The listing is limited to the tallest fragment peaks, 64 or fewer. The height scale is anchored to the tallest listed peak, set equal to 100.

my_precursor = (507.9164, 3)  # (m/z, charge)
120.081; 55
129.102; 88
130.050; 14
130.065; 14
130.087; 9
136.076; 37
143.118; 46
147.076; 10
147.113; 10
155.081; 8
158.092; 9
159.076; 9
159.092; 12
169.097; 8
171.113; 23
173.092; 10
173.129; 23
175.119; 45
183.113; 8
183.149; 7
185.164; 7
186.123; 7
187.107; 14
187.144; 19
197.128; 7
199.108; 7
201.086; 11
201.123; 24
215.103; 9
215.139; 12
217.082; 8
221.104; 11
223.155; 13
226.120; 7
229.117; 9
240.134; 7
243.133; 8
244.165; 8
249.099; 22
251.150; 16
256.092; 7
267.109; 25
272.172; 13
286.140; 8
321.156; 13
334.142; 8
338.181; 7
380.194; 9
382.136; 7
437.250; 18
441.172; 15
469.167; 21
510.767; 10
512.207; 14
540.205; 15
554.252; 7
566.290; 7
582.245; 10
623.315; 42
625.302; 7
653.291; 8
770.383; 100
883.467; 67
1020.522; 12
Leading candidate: VASDEHLFGEVYR
ID confidence: 0.99
Other candidates: nothing close
Calculated mass: 1520.7260 Da
Precursor error: +0.9 ppm
Cleavages seen: 9 of 12
Protein match: DUF590-domain-containing protein (AA0117_g668, A0A177DXR5)
Protein positions: 102-114
Stretches of unproven order: V1-A2, S3-E5
Matched peaks: F immonium 120.08, Y immonium 136.08, a(2) 143.12, y(1)-NH3 158.09, internal-AS 159.08, b(2) 171.11, y(1) 175.12, internal-EV-CO 201.12, internal-HL-CO 223.16, internal-EV 229.12, b(3)-H2O 240.13, internal-EH-H2O 249.10, internal-HL 251.15, internal-EH 267.11, internal-GEV 286.14, y(2)-NH3 321.16, internal-FGE 334.14, y(2) 338.18, internal-EHL 380.19, internal-DEH 382.14, y(3) 437.25, internal-SDEH 469.17, y(8)++ 510.77, y(4) 566.29, y(5) 623.32, y(6) 770.38, y(7) 883.47, y(8) 1020.52

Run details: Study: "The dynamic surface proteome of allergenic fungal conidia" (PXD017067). Experimental condition: organism: Alternaria alternata; material: resting conidia. Cleaved with trypsin. Instrument: Q Exactive.